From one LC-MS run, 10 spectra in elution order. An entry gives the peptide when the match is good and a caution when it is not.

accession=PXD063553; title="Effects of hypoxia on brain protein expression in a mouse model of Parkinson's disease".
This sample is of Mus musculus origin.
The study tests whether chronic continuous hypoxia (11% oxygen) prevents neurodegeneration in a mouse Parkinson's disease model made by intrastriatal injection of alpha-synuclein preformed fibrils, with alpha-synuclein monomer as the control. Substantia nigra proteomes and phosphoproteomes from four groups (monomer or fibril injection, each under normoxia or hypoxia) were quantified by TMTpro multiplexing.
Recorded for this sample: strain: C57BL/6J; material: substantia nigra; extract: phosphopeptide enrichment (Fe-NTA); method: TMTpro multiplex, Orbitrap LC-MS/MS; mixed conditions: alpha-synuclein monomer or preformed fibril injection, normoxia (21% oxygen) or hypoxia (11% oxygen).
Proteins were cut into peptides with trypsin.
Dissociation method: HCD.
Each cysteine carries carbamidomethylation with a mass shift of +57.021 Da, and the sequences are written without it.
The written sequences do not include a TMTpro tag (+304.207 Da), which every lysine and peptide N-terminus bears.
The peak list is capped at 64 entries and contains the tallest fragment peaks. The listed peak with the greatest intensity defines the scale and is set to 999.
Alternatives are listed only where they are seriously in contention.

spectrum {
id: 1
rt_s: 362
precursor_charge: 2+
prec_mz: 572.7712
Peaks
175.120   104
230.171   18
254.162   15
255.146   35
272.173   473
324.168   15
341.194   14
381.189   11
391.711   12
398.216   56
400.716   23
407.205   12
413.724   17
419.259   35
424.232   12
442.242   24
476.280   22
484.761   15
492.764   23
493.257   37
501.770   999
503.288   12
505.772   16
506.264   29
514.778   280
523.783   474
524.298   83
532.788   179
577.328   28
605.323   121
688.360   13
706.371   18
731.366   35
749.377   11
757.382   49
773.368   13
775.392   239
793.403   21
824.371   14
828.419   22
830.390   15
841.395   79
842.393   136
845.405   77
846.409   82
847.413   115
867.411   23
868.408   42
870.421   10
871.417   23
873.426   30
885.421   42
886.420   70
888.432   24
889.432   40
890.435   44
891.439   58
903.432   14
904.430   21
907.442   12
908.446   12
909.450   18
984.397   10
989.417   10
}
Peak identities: 175.120: y1+; 254.162: y2-H2O+; 255.146: y2-NH3+; 272.173: y2+; 341.194: y3-H3PO4+; 419.259: b1+; 442.242: y4-H3PO4+; 476.280: b2+; 523.783: p-H3PO4++; 577.328: a3+; 605.323: b3+; 688.360: b4-H2O+; 706.371: b4+; 775.392: b5-H3PO4+
Interpretation: NGETS(+79.97)PR (prob. 99%)
PTMs: phosphorylation on S5 | Explained intensity: 35% | From protein: Gamma-adducin (Add3, Q9QYB5)

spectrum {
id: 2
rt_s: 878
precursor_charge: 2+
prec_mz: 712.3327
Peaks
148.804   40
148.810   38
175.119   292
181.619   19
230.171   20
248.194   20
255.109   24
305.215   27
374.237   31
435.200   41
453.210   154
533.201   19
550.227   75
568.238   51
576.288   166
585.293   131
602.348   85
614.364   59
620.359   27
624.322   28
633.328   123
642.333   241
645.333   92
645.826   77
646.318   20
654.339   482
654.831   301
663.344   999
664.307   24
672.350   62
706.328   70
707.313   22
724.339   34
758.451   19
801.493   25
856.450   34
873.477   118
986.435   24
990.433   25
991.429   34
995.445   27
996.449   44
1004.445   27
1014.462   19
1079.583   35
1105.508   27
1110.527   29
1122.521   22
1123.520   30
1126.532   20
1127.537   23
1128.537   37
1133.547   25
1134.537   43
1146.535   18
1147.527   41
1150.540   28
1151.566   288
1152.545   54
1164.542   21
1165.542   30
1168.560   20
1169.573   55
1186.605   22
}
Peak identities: 175.119: y1+; 305.215: tag ion; 435.200: y3-H2O+; 453.210: y3+; 550.227: y4-H2O+; 568.238: y4+; 576.288: b7-H3PO4++; 585.293: b2+; 602.348: b3-H3PO4+; 663.344: p-H3PO4++; 706.328: y5-H2O+; 707.313: y5-NH3+; 724.339: y5+; 758.451: b4-H3PO4+; 873.477: b5-H3PO4+; 1151.566: b7-H3PO4+
Interpretation: S(+79.97)IDRDYDR (prob. 99%)
PTMs: phosphorylation on S1 | Explained intensity: 50% | From protein: Tight junction protein 2 (Tjp2, Q9Z0U1)

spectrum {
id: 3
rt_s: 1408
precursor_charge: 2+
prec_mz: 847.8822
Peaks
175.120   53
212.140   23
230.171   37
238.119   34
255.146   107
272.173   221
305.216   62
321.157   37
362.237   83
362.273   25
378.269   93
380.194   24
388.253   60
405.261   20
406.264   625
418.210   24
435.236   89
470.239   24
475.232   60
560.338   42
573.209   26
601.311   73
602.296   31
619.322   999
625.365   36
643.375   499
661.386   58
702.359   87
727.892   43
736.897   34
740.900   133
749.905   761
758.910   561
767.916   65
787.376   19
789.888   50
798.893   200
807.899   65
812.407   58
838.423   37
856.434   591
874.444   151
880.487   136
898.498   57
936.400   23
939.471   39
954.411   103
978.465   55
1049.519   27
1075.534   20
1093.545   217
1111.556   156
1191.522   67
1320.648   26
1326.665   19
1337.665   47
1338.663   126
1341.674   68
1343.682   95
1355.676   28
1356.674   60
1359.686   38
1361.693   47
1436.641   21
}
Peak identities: 175.120: y1+; 255.146: y2-NH3+; 272.173: y2+; 305.216: tag ion; 378.269: a1+; 380.194: y7-H3PO4++; 406.264: b1+; 418.210: y3-NH3+; 435.236: y3+; 560.338: b3+; 601.311: y5-H2O+; 602.296: y5-NH3+; 619.322: y5+; 643.375: b4-H3PO4+; 702.359: y6-H3PO4+; 798.893: p-H3PO4++; 856.434: y8-H3PO4+; 936.400: y8-H2O+; 954.411: y8+; 978.465: b7-H3PO4+; 1191.522: y11-H3PO4+
Interpretation: TPGT(+79.97)PGT(+79.97)PSYPR (prob. 98%)
PTMs: phosphorylation on T4 and phosphorylation on T7 | Explained intensity: 52% | From protein: Microtubule-associated protein 2 (Map2, P20357)

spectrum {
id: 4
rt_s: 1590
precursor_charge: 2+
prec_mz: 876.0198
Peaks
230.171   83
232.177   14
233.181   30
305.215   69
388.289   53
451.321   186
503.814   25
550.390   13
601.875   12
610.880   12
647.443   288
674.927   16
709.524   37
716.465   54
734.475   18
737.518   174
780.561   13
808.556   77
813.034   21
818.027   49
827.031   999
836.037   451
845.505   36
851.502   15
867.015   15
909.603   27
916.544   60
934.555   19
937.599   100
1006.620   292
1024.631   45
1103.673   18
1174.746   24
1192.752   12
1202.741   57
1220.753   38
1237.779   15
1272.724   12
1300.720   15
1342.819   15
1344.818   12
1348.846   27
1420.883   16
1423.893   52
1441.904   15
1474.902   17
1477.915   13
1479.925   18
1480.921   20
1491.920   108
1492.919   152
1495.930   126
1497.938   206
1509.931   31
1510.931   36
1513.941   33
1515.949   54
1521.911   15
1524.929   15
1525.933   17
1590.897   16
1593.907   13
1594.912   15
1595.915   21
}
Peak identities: 305.215: tag ion; 451.321: y1+; 503.814: b4-H3PO4++; 550.390: y2+; 601.875: b6-H3PO4++; 647.443: y3+; 709.524: a1+; 716.465: y4-H3PO4+; 737.518: b1+; 780.561: a2+; 808.556: b2+; 827.031: p-H3PO4++; 845.505: y5-H3PO4+; 867.015: p-H2O++; 909.603: a3+; 916.544: y6-H3PO4+; 937.599: b3+; 1006.620: b4-H3PO4+; 1103.673: b5-H3PO4+; 1202.741: b6-H3PO4+; 1272.724: a6+; 1300.720: b6+
Interpretation: KAES(+79.97)PVK (prob. 99%)
PTMs: phosphorylation on S4 | Explained intensity: 57% | From protein: Neurofilament medium polypeptide (Nefm, P08553)

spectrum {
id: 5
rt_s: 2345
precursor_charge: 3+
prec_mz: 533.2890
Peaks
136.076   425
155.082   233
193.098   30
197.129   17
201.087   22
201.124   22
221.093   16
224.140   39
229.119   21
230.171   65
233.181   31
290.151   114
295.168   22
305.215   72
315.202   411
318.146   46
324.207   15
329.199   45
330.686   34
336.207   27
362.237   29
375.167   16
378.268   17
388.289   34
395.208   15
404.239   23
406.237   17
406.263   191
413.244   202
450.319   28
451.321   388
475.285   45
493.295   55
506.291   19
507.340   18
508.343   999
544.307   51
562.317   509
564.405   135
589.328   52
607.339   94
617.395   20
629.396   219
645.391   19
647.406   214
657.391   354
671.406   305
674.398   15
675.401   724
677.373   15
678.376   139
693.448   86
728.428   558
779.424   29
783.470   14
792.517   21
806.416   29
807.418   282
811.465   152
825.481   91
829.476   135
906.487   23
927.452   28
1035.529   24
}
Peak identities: 136.076: immonium Y; 155.082: int PG; 193.098: int GY-CO; 221.093: int GY; 305.215: tag ion; 318.146: int PGY; 336.207: y3++; 375.167: int PGYG; 378.268: a1+; 406.263: b1+; 413.244: y5++; 451.321: y1+; 475.285: b2-H2O+; 493.295: b2+; 508.343: y2+; 562.317: b3-H3PO4+; 671.406: y3+; 675.401: b4-H3PO4+; 728.428: y4+; 825.481: y5+; 829.476: b6-H3PO4+; 927.452: b6+
Interpretation: TSS(+79.97)LPGYGK (prob. 98%)
PTMs: phosphorylation on S3 | Explained intensity: 63% | From protein: Actin-binding LIM protein 1 (Ablim1, Q8K4G5)

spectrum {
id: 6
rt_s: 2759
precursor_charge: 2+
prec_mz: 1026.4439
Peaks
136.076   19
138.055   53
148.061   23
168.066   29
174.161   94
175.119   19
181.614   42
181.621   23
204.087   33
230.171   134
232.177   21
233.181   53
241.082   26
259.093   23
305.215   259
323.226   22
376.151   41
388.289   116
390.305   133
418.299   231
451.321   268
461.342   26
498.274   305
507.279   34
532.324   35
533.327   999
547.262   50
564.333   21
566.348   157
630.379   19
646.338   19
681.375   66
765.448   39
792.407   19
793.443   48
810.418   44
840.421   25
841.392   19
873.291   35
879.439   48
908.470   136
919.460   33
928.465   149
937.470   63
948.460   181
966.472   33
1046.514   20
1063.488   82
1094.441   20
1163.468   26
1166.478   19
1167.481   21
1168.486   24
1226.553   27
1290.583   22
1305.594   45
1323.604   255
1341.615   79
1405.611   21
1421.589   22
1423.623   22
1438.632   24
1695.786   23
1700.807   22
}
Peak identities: 136.076: immonium Y; 305.215: tag ion; 376.151: int DPY; 390.305: a1+; 418.299: b1+; 451.321: y1+; 533.327: b2+; 566.348: y2+; 630.379: b3+; 681.375: y3+; 765.448: a4+; 792.407: y4-H2O+; 793.443: b4+; 810.418: y4+; 879.439: y5-H3PO4+; 908.470: b5+; 1421.589: y9-H3PO4+
Interpretation: LDPYDS(+79.97)S(+79.97)EDDK (prob. 99%)
PTMs: phosphorylation on S6 and phosphorylation on S7 | Explained intensity: 51% | From protein: Septin-4 (Septin4, P28661)

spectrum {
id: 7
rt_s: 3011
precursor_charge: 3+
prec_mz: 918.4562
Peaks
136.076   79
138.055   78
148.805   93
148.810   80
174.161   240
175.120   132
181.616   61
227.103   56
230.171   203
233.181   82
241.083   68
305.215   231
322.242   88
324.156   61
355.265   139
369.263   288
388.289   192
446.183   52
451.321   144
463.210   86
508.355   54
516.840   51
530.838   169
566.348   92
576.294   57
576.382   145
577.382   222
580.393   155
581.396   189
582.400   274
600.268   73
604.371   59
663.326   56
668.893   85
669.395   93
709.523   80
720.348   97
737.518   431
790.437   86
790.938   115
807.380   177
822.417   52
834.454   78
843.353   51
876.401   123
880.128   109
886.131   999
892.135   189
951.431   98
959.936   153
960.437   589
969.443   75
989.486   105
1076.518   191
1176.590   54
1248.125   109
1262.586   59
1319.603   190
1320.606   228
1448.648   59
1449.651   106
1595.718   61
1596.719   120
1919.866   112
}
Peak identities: 175.120: y1+; 305.215: tag ion; 324.156: int PPE; 369.263: b1++; 446.183: y3-NH3+; 463.210: y3+; 530.838: b4++; 576.294: y4+; 600.268: int PPEFE; 604.371: b5++; 663.326: y5+; 668.893: b6++; 669.395: b6++ isotope; 709.523: a1+; 720.348: y6+; 737.518: b1+; 790.437: b9++; 790.938: b9++ isotope; 807.380: y7+; 876.401: y8-H3PO4+; 959.936: y18-H3PO4++; 989.486: y9-H3PO4+; 1076.518: y10-H3PO4+; 1262.586: y12-H3PO4+; 1319.603: y13-H3PO4+; 1320.606: y13-H3PO4+ isotope; 1448.648: y14-H3PO4+; 1595.718: y15-H3PO4+
Interpretation: KPPEFEGGESLS(+79.97)SGSLCQR (prob. 95%)
PTMs: phosphorylation on S12 | Explained intensity: 39% | From protein: Serine/threonine-protein kinase MARK1 (Mark1, Q8VHJ5)

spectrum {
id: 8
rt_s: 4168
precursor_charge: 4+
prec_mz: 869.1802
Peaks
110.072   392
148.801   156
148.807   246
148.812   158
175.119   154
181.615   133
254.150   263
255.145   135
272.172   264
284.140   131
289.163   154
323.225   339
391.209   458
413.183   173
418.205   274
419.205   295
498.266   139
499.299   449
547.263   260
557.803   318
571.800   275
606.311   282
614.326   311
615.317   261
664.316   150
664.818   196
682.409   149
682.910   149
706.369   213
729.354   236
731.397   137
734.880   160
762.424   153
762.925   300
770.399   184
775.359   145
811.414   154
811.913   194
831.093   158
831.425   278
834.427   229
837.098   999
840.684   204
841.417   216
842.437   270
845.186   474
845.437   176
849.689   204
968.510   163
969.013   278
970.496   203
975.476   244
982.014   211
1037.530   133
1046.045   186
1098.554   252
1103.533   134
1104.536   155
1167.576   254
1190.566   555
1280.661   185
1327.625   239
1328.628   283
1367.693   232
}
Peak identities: 110.072: immonium H; 175.119: y1+; 289.163: y2+; 413.183: int PWE; 418.205: y3+; 664.316: y11++; 664.818: y11++ isotope; 682.409: b7-H3PO4++; 682.910: b7-H3PO4++ isotope; 731.397: b7++; 762.424: b8-H3PO4++; 775.359: y6+; 811.414: b8++; 811.913: b8++ isotope; 968.510: b11-H3PO4++; 969.013: b11-H3PO4++ isotope; 975.476: y8+; 1103.533: y9+; 1104.536: y9+ isotope; 1190.566: y10+; 1327.625: y11+; 1328.628: y11+ isotope
Interpretation: S(+79.97)IDKTEVCPWEIHSQSLLEDENR (prob. 80%); else SIDKT(+79.97)EVCPWEIHSQSLLEDENR (prob. 20%)
The site of the modification is ambiguous.
From protein: Metabotropic glycine receptor (Gpr158, Q8C419)

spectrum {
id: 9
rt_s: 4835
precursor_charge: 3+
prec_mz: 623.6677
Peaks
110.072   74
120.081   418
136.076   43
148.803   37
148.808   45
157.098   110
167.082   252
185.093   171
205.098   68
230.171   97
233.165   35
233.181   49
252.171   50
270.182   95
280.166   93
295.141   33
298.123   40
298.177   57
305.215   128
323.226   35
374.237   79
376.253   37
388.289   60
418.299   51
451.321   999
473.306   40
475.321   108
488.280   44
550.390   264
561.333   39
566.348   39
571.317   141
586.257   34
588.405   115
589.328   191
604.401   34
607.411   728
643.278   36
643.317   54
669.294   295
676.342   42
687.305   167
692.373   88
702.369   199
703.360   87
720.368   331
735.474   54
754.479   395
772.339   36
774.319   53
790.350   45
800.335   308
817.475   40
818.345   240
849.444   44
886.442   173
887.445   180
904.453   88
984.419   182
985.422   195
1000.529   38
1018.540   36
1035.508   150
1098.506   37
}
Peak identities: 120.081: immonium F; 157.098: int GV; 167.082: int PS-H2O; 185.093: int PS; 205.098: int FG; 280.166: int PSI-H2O; 298.177: int PSI; 305.215: tag ion; 451.321: y1+; 488.280: b3-H3PO4+; 550.390: y2+; 586.257: b3+; 589.328: b4-H3PO4+; 607.411: y3+; 669.294: b4-H2O+; 687.305: b4+; 720.368: b5-H3PO4+; 754.479: y4+; 790.350: a5+; 800.335: b5-H2O+; 818.345: b5+; 904.453: b7-H3PO4+; 984.419: b7-H2O+; 985.422: b7-H2O+ isotope
Interpretation: S(+79.97)GGTMPSIFGVK (prob. 99%)
PTMs: phosphorylation on S1 | Explained intensity: 68% | From protein: APC membrane recruitment protein 2 (Amer2, Q8CCJ4)

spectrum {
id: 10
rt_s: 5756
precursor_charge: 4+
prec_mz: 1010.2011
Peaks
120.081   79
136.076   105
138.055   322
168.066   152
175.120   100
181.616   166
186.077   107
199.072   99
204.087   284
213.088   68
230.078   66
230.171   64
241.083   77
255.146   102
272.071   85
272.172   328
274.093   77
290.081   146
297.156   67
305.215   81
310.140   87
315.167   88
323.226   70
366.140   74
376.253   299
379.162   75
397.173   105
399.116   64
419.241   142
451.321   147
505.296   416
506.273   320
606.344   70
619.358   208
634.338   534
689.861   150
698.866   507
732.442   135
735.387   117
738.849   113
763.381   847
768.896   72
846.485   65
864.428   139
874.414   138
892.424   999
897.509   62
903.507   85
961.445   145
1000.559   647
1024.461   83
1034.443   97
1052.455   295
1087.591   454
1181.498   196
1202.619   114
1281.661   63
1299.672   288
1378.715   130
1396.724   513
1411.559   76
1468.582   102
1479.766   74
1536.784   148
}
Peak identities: 120.081: immonium F; 136.076: immonium Y; 175.120: y1+; 213.088: int PD; 230.078: int ND; 255.146: y2-NH3+; 272.071: int EC-H2O; 272.172: y2+; 290.081: int EC; 305.215: tag ion; 310.140: int PPD; 315.167: int GGSL; 376.253: b1+; 397.173: int PPDS; 419.241: y3+; 505.296: b2+; 506.273: y4+; 606.344: a3+; 619.358: y5+; 634.338: b3+; 689.861: y13-H2O++; 698.866: y13++; 732.442: y6+; 735.387: a4+; 763.381: b4+; 768.896: y15-H3PO4++; 846.485: y7+; 864.428: a5+; 874.414: b5-H2O+; 892.424: b5+; 903.507: y8+; 1000.559: y9+; 1024.461: a6+; 1034.443: b6-H2O+; 1052.455: b6+; 1087.591: y10+; 1181.498: b7+; 1202.619: y11+; 1281.661: y12-H2O+; 1299.672: y12+; 1378.715: y13-H2O+; 1396.724: y13+; 1479.766: y14-H3PO4+; 1536.784: y15-H3PO4+
Interpretation: AEEEECENDGVGGSLLCSYGT(+79.97)PPDSPGNLLSFPR (prob. 95%)
PTMs: phosphorylation on T21 | Explained intensity: 81% | From protein: Phosphatidylinositol 5-phosphate 4-kinase type-2 beta (Pip4k2b, Q80XI4)